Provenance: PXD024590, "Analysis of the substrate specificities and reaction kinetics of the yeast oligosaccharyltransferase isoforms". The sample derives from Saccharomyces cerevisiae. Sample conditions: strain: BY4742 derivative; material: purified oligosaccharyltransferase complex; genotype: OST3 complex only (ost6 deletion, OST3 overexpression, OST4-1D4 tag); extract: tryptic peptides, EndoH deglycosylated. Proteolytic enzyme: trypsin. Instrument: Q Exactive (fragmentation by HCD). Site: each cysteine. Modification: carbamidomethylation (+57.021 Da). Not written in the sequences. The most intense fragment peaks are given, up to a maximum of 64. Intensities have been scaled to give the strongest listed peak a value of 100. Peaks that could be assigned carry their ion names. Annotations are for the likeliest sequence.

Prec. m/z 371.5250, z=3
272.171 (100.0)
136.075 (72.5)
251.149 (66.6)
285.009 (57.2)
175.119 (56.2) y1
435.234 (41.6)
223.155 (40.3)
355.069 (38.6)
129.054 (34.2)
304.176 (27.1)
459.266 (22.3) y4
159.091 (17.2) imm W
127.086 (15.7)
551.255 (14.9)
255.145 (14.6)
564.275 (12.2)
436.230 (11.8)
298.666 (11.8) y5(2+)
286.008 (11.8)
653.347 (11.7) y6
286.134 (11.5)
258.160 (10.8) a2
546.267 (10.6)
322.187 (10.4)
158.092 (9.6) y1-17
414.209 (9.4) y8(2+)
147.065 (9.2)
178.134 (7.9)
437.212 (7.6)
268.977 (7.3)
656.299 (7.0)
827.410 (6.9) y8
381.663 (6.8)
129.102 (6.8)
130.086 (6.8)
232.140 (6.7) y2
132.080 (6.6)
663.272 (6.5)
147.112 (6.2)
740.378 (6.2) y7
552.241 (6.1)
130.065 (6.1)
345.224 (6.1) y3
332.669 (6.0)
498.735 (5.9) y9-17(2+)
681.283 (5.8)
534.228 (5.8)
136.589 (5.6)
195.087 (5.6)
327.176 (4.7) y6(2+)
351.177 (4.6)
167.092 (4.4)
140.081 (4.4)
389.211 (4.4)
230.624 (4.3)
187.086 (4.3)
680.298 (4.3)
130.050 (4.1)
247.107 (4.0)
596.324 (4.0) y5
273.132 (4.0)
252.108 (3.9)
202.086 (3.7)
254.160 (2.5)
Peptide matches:
  VWSSGHNIGR	0.99
Modifications: none; Calculated monoisotopic mass: 1111.5523 Da; Mass error: +0.8 ppm; Matched intensity: 20%; Bond coverage: 8 of 9; Taxon: Saccharomyces cerevisiae; Precursor neutral mass: 1111.553 Da
Looks chimeric with: HLANDEYPR, 3+, precursor 372.18. Ions: b2 251.149, y2 272.171, b3 322.187, y3 435.234, b4 436.230, b5 551.255, y4 564.275, b6 680.298